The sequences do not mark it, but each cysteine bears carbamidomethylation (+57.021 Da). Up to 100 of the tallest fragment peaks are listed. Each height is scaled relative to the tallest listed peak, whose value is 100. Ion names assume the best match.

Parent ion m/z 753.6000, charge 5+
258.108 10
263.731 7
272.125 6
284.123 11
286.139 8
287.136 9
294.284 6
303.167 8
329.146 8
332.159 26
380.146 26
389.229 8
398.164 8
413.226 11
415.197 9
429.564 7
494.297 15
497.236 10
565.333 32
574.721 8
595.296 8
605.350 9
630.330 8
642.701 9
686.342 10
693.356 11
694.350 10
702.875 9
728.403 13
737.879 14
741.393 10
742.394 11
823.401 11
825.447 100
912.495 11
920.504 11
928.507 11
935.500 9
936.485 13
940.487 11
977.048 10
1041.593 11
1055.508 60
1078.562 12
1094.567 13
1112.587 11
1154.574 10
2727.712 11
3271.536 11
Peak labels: 494.297 -> y4+, 565.333 -> y5+ +A, 728.403 -> y6+ +Y, 825.447 -> y7+ +P, 413.226 -> y7++, 940.487 -> y8+ +D, 1055.508 -> y9+ +D, 1154.574 -> y10+ +V, 928.507 -> b8+, 1041.593 -> b9+ +I, 920.504 -> b16++, 977.048 -> b17++ +L, 272.125 -> int(VGD), 287.136 -> int(GQT), 329.146 -> int(GDVG), 332.159 -> int(PYA)
ID: LSEDKKNIILEEGKEILVGDVGQTVDDPYATFVK isolated at M+1
Chance of being right: 90%
Mods: none; Monoisotopic mass: 3761.9615 Da; Cleavages seen: 11 of 33; Measured neutral mass: 3762.964 Da (M+1 peak); Order not fixed by the main ion series: L1-I8, L10-I16, V18-T24, T31-K34

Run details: Origin (species): Homo sapiens. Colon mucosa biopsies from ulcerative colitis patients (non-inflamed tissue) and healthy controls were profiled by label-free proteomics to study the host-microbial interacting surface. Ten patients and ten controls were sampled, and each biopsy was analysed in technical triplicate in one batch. The sample: material: colon mucosa biopsy (sigmoid); clinical group: ulcerative colitis (non-inflamed tissue); method: nanoLC C18, Q Exactive Plus, positive DDA, label-free. Note that fragmentation was by HCD.